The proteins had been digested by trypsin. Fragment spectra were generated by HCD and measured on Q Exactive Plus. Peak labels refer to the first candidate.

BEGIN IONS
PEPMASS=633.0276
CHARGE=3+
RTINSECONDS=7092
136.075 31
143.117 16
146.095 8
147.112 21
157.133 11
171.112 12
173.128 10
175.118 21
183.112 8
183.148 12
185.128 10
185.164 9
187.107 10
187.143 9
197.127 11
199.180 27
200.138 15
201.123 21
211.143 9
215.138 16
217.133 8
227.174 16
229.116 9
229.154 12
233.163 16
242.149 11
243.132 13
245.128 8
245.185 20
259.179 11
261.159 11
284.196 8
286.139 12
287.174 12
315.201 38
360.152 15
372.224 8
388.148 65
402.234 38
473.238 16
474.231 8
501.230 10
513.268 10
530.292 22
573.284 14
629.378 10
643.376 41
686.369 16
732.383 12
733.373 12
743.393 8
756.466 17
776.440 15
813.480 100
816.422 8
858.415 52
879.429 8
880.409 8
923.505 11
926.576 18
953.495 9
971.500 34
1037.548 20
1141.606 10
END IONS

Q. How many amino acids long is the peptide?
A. Peptide length = 18 residues.

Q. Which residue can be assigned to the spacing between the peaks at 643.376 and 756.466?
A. The gap equals 113.090 and corresponds to leucine or isoleucine (L/I), which has a residue mass of 113.084.

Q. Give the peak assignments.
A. 147.112 -> y1 | 315.201 -> y3 | 402.234 -> y4 | 530.292 -> y5 | 643.376 -> y6 | 756.466 -> y7 | 573.284 -> b5 | 686.369 -> b6 | 971.500 -> b9 | 1141.606 -> b11 | 200.138 -> y2-H2O | 201.123 -> y2-NH3 | 513.268 -> y5-NH3 | 953.495 -> b9-H2O | 284.196 -> int VAL | 286.139 -> int ADV

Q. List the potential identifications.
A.
#1 SKN[+0.9840]ELIADVVALLQSPAK [90%]

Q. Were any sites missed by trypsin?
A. Cleavage was missed after K2, for a total of 1.

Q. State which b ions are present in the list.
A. b5, b6, b9 and b11.

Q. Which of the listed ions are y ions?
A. y1, y3, y4, y5, y6 and y7.

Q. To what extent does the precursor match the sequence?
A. Calc. m/z 633.0262, error +2.2 ppm.